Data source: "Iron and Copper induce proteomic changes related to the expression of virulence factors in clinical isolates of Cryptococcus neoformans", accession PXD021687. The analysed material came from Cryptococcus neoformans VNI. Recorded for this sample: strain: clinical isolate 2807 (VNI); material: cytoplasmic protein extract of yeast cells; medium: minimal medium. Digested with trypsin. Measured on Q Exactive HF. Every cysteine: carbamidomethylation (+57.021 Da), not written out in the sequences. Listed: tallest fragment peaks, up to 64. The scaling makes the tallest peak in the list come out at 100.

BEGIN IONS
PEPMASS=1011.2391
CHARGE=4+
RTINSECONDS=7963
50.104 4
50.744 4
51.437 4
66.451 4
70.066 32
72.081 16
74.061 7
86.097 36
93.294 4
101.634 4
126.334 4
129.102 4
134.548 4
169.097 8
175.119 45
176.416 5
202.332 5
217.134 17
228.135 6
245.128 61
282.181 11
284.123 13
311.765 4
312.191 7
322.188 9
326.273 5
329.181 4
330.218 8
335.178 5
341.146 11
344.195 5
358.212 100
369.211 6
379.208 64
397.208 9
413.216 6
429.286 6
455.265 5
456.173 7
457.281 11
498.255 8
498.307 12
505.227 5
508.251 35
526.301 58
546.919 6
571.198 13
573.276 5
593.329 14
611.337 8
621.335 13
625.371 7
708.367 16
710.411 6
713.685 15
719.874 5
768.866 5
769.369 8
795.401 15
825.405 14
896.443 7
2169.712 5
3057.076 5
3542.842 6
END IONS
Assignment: DAPITIVGSHQDSTNIVPFLPAPGADDDGSGTTSSLEGFR 0.90
Molecular formula: C174H269N47O64; Matched intensity: 82%; Cleavages seen: 15 of 39; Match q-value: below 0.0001; Protein match: Peptide hydrolase (CNAG_04269, J9VWM8); Location: 199-238; Organism: Cryptococcus neoformans; Measured neutral mass: 4040.927 Da
Fragment ions:
* 70.066 = Imm-P
* 72.081 = Imm-V
* 74.061 = Imm-T
* 86.097 = Imm-L/I
* 169.097 = int AP
* 175.119 = y(1)
* 217.134 = int PF-CO
* 228.135 = int NI
* 245.128 = int PF
* 282.181 = int API
* 284.123 = b(3)
* 312.191 = int PIT
* 322.188 = y(2)
* 329.181 = int TNI
* 341.146 = int PGAD
* 344.195 = int VPF
* 358.212 = int PFL
* 369.211 = a(4)
* 379.208 = y(3)
* 397.208 = b(4)
* 455.265 = int PFLP
* 456.173 = int PGADD
* 457.281 = int IVPF
* 498.255 = b(5)
* 508.251 = y(4)
* 526.301 = int PFLPA
* 571.198 = int PGADDD
* 593.329 = b(6)-H2O
* 611.337 = b(6)
* 621.335 = y(5)
* 708.367 = y(6)
* 710.411 = b(7)
* 768.866 = b(15)²⁺
* 769.369 = b(15)²⁺ M+1
* 795.401 = y(7)
* 825.405 = b(16)²⁺
* 896.443 = y(8)